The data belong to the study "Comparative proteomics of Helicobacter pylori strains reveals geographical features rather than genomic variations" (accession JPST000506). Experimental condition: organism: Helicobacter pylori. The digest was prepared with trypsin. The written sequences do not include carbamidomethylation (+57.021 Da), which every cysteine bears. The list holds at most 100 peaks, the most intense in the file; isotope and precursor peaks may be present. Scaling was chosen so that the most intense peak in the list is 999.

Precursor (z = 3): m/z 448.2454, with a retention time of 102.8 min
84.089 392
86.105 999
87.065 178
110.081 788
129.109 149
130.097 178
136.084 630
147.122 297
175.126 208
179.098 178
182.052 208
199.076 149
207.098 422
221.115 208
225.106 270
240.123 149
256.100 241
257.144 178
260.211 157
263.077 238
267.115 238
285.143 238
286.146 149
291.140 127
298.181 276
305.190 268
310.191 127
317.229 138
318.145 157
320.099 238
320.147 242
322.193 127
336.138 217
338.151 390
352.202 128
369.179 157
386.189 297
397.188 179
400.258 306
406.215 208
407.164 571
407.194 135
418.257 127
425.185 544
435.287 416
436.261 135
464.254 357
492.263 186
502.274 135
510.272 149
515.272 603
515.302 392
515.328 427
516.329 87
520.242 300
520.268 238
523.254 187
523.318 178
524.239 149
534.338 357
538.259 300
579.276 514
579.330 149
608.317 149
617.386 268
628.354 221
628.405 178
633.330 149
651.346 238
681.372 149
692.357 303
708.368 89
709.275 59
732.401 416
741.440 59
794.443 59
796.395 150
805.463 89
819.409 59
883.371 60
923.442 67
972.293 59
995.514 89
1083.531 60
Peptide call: AEHSILLDM(ox)GIK [secure, 99%]
Mass error: +13.5 ppm
Intensity explained: 21%
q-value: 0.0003
From protein: Aminopeptidase HP_1037 (HP_1037, O25681)
Measured neutral mass: 1341.714 Da
Residues whose order the peaks leave open: A1-H3, M9-G10, I11-K12
Annotation:
mz,ion
464.254,y4
579.276,y5
692.357,y6
805.463,y7
338.151,b3
425.185,b4
538.259,b5
651.346,b6
1083.531,b10
400.258,y4-CH4SO
407.164,b4-H2O
520.242,b5-H2O
633.330,b6-H2O